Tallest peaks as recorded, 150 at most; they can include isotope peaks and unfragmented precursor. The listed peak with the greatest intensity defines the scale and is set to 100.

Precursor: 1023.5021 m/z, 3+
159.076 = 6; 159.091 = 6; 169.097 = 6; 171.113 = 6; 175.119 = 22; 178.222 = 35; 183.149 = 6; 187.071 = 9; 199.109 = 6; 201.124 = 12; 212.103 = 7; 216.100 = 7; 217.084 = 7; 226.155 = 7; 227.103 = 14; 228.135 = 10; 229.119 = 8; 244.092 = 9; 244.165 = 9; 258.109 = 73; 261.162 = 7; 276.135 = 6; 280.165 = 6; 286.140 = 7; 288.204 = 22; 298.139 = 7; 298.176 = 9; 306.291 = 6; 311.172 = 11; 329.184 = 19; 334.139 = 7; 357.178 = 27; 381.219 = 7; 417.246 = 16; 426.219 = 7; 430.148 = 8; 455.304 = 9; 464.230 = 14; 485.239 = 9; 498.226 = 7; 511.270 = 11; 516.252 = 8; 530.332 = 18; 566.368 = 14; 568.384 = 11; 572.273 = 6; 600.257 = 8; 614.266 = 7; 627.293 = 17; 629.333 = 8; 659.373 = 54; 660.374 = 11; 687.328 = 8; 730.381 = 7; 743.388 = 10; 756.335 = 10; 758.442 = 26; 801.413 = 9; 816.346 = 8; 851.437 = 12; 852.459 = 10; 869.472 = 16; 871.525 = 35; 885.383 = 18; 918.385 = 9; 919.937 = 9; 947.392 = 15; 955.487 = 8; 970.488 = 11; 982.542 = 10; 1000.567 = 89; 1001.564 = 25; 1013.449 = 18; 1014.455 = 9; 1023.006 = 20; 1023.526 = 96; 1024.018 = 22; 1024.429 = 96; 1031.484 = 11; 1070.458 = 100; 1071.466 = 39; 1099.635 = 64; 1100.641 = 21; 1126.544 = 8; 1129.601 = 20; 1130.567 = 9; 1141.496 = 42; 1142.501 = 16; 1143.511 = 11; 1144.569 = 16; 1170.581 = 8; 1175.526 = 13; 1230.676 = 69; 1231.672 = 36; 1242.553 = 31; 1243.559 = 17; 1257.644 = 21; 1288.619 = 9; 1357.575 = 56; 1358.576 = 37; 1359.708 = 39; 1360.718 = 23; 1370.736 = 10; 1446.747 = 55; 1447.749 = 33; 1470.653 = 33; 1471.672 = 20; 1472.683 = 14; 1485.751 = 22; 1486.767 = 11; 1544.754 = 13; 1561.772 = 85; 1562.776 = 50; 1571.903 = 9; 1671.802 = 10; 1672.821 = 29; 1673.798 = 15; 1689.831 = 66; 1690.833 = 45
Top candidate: KQVVIDGETC[Propionamide]LLDILDTAGQEEYSAMR (75%)
Explained peaks:
175.119,y(1)
464.230,y(4)
627.293,y(5)
756.335,y(6)
885.383,y(7)
1013.449,y(8)
1070.458,y(9)
1141.496,y(10)
1242.553,y(11)
1357.575,y(12)
1470.653,y(13)
455.304,b(4)
568.384,b(5)
869.472,b(8)
1144.569,b(10)
1257.644,b(11)
629.333,b(11)++
1370.736,b(12)
1485.751,b(13)
743.388,b(13)++
852.459,b(8)-NH3
1126.544,b(10)-H2O
286.140,int(IDG)
516.252,int(C[Propionamide]LLD)
1014.455,y(8) isotope
1071.466,y(9) isotope
1142.501,y(10) isotope
1143.511,y(10) 2nd isotope
1243.559,y(11) isotope
1358.576,y(12) isotope

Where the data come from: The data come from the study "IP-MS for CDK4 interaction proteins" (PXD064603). Material from Homo sapiens was analysed. Experimental condition: strain: HEK-293T; material: cells; genotype: Flag empty vector; treatment: anti-Flag immunoprecipitation; time: 48 h after transfection; extract: Flag M2-agarose pull-down, SDS-PAGE. Protein digestion was performed with trypsin. Instrument used: Orbitrap Fusion Lumos. Fragmentation used: HCD.